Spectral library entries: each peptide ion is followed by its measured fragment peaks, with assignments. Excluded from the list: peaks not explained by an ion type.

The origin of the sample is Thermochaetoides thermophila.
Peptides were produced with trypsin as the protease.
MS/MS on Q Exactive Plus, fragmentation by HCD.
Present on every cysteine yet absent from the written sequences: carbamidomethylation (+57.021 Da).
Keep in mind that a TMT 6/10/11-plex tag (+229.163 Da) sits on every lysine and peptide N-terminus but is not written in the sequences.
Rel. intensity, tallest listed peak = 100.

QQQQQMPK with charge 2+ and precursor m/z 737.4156
m/z 230.170 (55) "tag ion"
m/z 330.232 (12) "a1"
m/z 358.228 (27) "b1"
m/z 376.274 (14) "y1"
m/z 473.326 (100) "y2"
m/z 486.287 (20) "b2"
m/z 586.354 (6) "a3"
m/z 604.367 (25) "y3"
m/z 614.345 (21) "b3"
m/z 715.405 (6) "y4-NH3"
m/z 728.901 (54) "p-NH3++"
m/z 732.425 (11) "y4"
m/z 742.400 (18) "b4"
m/z 842.467 (9) "a5"
m/z 860.483 (12) "y5"
m/z 870.461 (52) "b5"
m/z 973.505 (17) "a6"
m/z 988.542 (14) "y6"
m/z 1001.501 (43) "b6"
m/z 1116.594 (17) "y7"
Confidence: confident

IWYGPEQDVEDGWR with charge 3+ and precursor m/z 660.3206
m/z 136.075 (9) "Imm-Y"
m/z 155.081 (9) "internal GP"
m/z 159.091 (6) "Imm-W"
m/z 175.119 (11) "y1"
m/z 199.107 (9) "internal PE-CO"
m/z 227.102 (16) "internal PE"
m/z 230.170 (15) "tag ion"
m/z 244.092 (5) "internal QD"
m/z 284.123 (6) "internal GPE"
m/z 315.258 (12) "a1"
m/z 343.253 (23) "b1"
m/z 355.160 (5) "internal PEQ"
m/z 418.219 (41) "y3"
m/z 470.188 (6) "internal PEQD"
m/z 493.720 (4) "y8-H2O++"
m/z 501.337 (4) "a2"
m/z 529.332 (38) "b2"
m/z 533.246 (16) "y4"
m/z 607.262 (3) "y10-NH3++"
m/z 615.770 (3) "y10++"
m/z 644.279 (5) "y11++"
m/z 662.288 (37) "y5"
m/z 664.400 (9) "a3"
m/z 692.396 (36) "b3"
m/z 749.417 (100) "b4"
m/z 761.355 (30) "y6"
m/z 876.383 (37) "y7"
m/z 947.518 (5) "a6"
m/z 975.512 (15) "b6"
m/z 986.431 (4) "y8-H2O"
m/z 987.417 (13) "y8-NH3"
m/z 1004.441 (18) "y8"
m/z 1115.470 (6) "y9-H2O"
m/z 1133.483 (7) "y9"
m/z 1218.598 (7) "b8"
Confidence: confident

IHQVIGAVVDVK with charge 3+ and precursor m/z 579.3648
m/z 304.689 (100) "b3++"
m/z 354.222 (59) "b4++"
m/z 376.275 (31) "y1"
m/z 410.764 (17) "b5++"
m/z 439.275 (50) "b6++"
m/z 474.793 (59) "b7++"
m/z 475.343 (32) "y2"
m/z 480.312 (17) "b2"
m/z 590.370 (54) "y3"
m/z 608.370 (30) "b3"
m/z 689.437 (43) "y4"
m/z 707.438 (20) "b4"
m/z 788.508 (27) "y5"
m/z 916.568 (38) "y7"
m/z 948.582 (20) "b7"
Confidence: confident

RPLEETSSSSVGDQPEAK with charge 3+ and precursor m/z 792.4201
m/z 101.071 (3) "Imm-Q"
m/z 199.107 (3) "internal PE-CO"
m/z 227.102 (4) "internal PE"
m/z 230.170 (5) "tag ion"
m/z 337.207 (19) "y4++"
m/z 376.274 (15) "y1"
m/z 386.270 (4) "b1"
m/z 392.231 (6) "y5-H2O++"
m/z 427.750 (2) "b5++"
m/z 447.312 (26) "y2"
m/z 521.789 (2) "b7++"
m/z 558.343 (4) "y3-H2O"
m/z 565.305 (5) "b8++"
m/z 576.354 (17) "y3"
m/z 599.816 (6) "b9-H2O++"
m/z 608.821 (10) "b9++"
m/z 643.331 (23) "b10-H2O++"
m/z 652.337 (27) "b10++"
m/z 673.407 (100) "y4"
m/z 692.865 (11) "b11-H2O++"
m/z 701.871 (12) "b11++"
m/z 730.382 (10) "b12++"
m/z 778.892 (4) "b13-H2O++"
m/z 783.454 (4) "y5-H2O"
m/z 784.439 (19) "y5-NH3"
m/z 786.418 (5) "p-H2O+++"
m/z 786.746 (13) "p-NH3+++"
m/z 787.895 (65) "b13++"
m/z 801.466 (11) "y5"
m/z 842.920 (3) "b14-H2O++"
m/z 851.925 (32) "b14++"
m/z 854.492 (2) "b5"
m/z 916.492 (6) "y6"
m/z 956.483 (4) "y7-NH3"
m/z 964.973 (2) "b16++"
m/z 965.468 (3) "b16++ isotope"
m/z 973.513 (26) "y7"
m/z 1072.585 (4) "y8"
m/z 1129.609 (3) "b8"
m/z 1188.641 (2) "a9"
m/z 1216.634 (3) "b9"
m/z 1275.669 (3) "a10"
m/z 1285.654 (4) "b10-H2O"
m/z 1303.666 (10) "b10"
m/z 1374.740 (6) "a11"
m/z 1402.732 (5) "b11"
m/z 1459.758 (3) "b12"
m/z 1574.782 (11) "b13"
m/z 1702.849 (2) "b14"
Confidence: confident